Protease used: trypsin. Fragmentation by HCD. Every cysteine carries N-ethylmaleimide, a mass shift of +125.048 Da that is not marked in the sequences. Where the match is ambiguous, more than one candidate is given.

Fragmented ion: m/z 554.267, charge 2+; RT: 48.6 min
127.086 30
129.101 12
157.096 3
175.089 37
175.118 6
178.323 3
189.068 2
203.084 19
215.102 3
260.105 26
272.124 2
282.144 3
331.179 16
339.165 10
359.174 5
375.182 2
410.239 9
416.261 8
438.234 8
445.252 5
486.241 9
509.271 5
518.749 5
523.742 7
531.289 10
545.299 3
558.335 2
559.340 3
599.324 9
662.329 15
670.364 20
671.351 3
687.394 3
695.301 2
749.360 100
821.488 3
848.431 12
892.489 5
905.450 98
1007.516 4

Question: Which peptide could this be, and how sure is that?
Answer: AMGVSMDQLR, probability 0.99

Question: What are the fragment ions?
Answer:
| m/z | ion |
|---|---|
| 749.360 | y6 |
| 905.450 | y8 |
| 175.089 | a2 |
| 260.105 | b3 |
| 203.084 | b2 |
| 331.179 | a4 |
| 662.329 | y5 |
| 129.101 | int(GV-CO) |
| 848.431 | y7 |
| 531.289 | y4 |
| 416.261 | y3 |
| 175.118 | y1 |
| 359.174 | b4 |
| 518.749 | y9 2+ |
| 157.096 | int(GV) |
| 375.182 | y6 2+ |
| 189.068 | int(MG) |

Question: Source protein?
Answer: Uncharacterized protein (FGENESH: predicted gene_5.404, A0A0K3CDK7, Rhodotorula toruloides), residues 582 to 591.